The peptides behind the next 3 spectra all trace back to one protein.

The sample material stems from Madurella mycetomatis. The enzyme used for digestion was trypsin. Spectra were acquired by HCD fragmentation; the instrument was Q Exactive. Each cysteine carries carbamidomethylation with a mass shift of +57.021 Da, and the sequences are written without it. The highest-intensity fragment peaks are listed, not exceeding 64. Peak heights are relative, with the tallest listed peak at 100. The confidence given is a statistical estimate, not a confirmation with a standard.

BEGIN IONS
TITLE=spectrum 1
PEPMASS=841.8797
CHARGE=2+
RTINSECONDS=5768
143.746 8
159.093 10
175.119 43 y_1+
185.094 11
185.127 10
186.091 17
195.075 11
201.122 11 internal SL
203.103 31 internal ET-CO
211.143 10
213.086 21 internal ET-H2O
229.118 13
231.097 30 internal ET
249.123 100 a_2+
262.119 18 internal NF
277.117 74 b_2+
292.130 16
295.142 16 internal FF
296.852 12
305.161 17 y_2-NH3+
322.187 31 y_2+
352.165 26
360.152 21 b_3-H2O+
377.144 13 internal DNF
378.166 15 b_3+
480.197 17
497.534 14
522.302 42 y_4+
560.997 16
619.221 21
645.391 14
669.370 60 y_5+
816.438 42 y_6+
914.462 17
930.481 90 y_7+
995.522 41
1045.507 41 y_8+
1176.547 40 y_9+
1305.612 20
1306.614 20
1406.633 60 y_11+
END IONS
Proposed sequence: FETEMDNFFSLFR
Reliability: almost certain

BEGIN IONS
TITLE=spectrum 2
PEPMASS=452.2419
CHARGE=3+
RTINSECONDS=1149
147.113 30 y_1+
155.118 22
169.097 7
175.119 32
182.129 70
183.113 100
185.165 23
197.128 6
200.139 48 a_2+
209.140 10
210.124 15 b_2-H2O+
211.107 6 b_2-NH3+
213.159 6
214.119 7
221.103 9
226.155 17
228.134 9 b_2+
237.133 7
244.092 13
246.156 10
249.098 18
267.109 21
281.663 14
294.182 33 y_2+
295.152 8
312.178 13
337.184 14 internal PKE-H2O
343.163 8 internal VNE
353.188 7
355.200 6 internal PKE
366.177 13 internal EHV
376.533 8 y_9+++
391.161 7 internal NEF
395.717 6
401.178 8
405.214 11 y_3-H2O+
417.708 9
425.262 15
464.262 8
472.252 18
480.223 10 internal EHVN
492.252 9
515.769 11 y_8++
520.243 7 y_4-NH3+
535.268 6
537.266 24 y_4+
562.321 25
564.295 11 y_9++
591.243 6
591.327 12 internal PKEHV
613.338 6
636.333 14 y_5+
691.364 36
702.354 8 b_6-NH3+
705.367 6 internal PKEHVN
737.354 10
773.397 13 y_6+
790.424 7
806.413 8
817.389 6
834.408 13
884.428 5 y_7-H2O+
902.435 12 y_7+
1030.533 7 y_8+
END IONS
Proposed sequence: QVPKEHVNEFK
Reliability: almost certain

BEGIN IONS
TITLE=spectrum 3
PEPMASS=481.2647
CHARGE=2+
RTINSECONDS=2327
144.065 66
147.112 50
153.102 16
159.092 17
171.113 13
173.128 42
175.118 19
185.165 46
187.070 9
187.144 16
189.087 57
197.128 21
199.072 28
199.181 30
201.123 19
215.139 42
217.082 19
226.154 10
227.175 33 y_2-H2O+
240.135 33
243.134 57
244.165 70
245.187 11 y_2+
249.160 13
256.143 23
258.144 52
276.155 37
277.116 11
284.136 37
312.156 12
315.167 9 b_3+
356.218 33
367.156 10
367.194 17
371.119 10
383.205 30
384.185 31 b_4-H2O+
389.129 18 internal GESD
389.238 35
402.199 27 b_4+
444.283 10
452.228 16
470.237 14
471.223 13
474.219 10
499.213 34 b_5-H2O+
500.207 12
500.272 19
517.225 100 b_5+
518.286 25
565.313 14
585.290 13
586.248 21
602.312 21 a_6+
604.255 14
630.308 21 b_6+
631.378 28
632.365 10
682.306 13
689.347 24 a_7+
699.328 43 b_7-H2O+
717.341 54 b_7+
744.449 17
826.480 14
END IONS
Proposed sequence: KGESDISIL
Reliability: highly likely

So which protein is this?
UTP--glucose-1-phosphate uridylyltransferase (MMYC01_210161, A0A175VPZ3).

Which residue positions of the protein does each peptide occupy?
FETEMDNFFSLFR (71-83), QVPKEHVNEFK (320-330), KGESDISIL (375-383).

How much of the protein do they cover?
That is 33 of 524 residues, so 6%.